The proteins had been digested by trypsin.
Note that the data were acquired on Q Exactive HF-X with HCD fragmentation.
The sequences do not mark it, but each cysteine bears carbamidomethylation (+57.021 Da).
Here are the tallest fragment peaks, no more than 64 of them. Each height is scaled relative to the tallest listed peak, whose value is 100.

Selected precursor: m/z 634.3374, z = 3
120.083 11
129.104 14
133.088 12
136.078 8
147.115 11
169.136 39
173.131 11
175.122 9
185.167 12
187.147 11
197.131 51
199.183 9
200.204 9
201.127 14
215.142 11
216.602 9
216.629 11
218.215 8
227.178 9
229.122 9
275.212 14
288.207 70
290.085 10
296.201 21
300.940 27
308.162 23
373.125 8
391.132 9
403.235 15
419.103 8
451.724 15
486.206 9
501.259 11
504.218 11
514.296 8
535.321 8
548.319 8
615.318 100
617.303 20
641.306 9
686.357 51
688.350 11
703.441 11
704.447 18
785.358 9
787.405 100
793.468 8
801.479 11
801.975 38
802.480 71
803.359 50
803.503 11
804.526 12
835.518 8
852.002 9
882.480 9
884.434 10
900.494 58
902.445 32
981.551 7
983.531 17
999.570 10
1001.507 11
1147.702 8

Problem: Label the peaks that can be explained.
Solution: y1 +R = 175.122; y2 +L = 288.207; y3 +D = 403.235; y5 +PD = 615.318; y5²⁺ = 308.162; y6 +A = 686.357; y7 +T = 787.405; y8 +L = 900.494; y9 +V = 999.570; b2 +CE = 290.085; b3 +T = 391.132; b4 +L = 504.218; b5 +L = 617.303; b6 +A = 688.350; b8 +DV = 902.445; b9 +V = 1001.507; y8-H2O = 882.480; y9-H2O = 981.551; b3-H2O = 373.125; b4-H2O = 486.206; b7-H2O = 785.358; b8-H2O = 884.434; int. TL-CO = 187.147; int. TL-H2O = 197.131; int. LL-CO = 199.183; int. DL-CO = 201.127; int. TL = 215.142; int. LL = 227.178; int. DL = 229.122

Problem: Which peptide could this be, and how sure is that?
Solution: CETLLADVVLTAPDDLR
ID confidence: 0.99

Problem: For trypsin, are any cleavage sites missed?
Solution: Zero missed sites.

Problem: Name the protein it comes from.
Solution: Lactate utilization protein C (CNY62_08475, A0A291BZ09, Brochothrix thermosphacta), residues 60 to 76; the same sequence is also encoded elsewhere (other genes: 1).

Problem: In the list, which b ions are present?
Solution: b2, b3, b4, b5, b6, b8 and b9.